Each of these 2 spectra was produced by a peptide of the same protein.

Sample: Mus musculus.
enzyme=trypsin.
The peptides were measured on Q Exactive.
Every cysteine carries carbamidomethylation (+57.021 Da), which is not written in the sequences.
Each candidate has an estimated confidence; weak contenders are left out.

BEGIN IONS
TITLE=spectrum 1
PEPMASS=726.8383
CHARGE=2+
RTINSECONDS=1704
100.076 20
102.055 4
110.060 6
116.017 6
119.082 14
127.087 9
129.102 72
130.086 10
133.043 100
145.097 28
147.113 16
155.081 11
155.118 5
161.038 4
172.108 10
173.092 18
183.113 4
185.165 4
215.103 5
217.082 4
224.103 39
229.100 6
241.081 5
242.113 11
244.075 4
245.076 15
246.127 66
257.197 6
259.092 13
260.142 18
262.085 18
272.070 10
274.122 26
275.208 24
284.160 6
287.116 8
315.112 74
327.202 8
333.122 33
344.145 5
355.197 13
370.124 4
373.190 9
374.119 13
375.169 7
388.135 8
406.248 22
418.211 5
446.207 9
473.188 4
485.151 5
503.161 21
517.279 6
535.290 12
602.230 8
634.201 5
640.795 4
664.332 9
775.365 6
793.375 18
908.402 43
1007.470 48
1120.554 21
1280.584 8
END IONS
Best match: ATCLVDEEEMKK [0.99]
Assigned peaks: E immonium at 102.055; y1-H2O at 129.102; y1-NH3 at 130.086; C(cam) immonium at 133.043; a2 at 145.097; y1 at 147.113; b2-H2O at 155.081; b2 at 173.092; y2-H2O at 257.197; y2 at 275.208; b3-H2O at 315.112; b3 at 333.122; internal VDE at 344.145; internal EEE-H2O at 370.124; internal CLV at 373.190; internal DEE at 374.119; internal TCL at 375.169; internal EEE at 388.135; y3 at 406.248; a4 at 418.211; b4 at 446.207; internal VDEE at 473.188; internal DEEE at 503.161; y4-H2O at 517.279; y4 at 535.290; y10++ at 640.795; y5 at 664.332; y6-H2O at 775.365; y6 at 793.375; y7 at 908.402; y8 at 1007.470; y9 at 1120.554; y10 at 1280.584

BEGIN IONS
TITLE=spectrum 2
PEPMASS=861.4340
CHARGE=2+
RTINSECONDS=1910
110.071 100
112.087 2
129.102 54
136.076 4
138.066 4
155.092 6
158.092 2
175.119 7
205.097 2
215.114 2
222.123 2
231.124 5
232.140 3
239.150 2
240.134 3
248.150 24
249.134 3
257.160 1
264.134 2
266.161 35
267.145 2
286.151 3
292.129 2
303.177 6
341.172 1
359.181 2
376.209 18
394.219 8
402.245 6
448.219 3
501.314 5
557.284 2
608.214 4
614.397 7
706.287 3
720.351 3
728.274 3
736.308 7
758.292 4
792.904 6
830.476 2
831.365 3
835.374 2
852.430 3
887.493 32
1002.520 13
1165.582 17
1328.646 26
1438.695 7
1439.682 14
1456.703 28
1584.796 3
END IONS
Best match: HKQYYDGSEIVVAGR [0.99]
Assigned peaks: H immonium at 110.071; R-NH3 immonium at 112.087; Y immonium at 136.076; y1-NH3 at 158.092; y1 at 175.119; y2-NH3 at 215.114; y2 at 232.140; b2-H2O at 248.150; b2-NH3 at 249.134; internal KQ at 257.160; internal QY-CO at 264.134; b2 at 266.161; y3-NH3 at 286.151; internal QY at 292.129; y3 at 303.177; b3-H2O at 376.209; b3 at 394.219; y4 at 402.245; y5 at 501.314; b4 at 557.284; y6 at 614.397; b5 at 720.351; y14++ at 792.904; y8 at 830.476; b6 at 835.374; prec-H2O++ at 852.430; y9 at 887.493; y10 at 1002.520; y11 at 1165.582; y12 at 1328.646; y13-H2O at 1438.695; y13-NH3 at 1439.682; y13 at 1456.703; y14 at 1584.796

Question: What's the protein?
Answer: Inter-alpha-trypsin inhibitor heavy chain H1 (Itih1, Q61702).

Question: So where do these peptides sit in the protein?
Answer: HKQYYDGSEIVVAGR (497-511), ATCLVDEEEMKK (535-546).

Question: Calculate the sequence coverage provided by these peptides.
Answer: They cover 3% of the protein, 27 of its 907 residues.